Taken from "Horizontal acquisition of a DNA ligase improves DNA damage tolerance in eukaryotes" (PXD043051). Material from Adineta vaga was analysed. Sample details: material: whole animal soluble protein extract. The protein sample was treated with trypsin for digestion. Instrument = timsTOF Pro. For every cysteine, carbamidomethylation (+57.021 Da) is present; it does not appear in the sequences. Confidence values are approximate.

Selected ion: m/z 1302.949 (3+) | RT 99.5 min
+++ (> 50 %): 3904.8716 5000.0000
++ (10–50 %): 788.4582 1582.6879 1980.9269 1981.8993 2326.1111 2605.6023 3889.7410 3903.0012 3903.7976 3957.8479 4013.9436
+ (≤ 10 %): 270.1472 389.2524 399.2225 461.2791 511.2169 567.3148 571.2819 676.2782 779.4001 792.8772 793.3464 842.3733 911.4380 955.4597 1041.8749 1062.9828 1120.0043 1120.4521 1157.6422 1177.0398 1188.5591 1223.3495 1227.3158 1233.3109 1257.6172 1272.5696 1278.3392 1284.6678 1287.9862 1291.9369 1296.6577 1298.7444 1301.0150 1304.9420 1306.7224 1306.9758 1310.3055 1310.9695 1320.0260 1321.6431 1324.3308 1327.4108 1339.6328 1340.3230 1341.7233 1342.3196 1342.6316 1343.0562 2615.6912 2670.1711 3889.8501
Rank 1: YLLALDVSGSMSCGTINGSPSITPAIGSCAM(ox)CMVTLR [strong]
Chemical formula: C162H272N44O55S6
Cleavages seen: 10 of 36
Residues the ladder does not order: Y1-A4, L5-V7, S8-S12, C13-I16, G18-S19, P20-I22, P24-M31, C32-V34, T35-R37
Fragment ions: 389.2524 -> y3 +TLR, 779.4001 -> y6 +CMV, 1582.6879 -> y14, 842.3733 -> y15++ +T, 1980.9269 -> y18 +PSI, 1062.9828 -> y20++ +GS, 1120.0043 -> y21++ +N, 2670.1711 -> y25, 461.2791 -> b4, 788.4582 -> b7 +LDV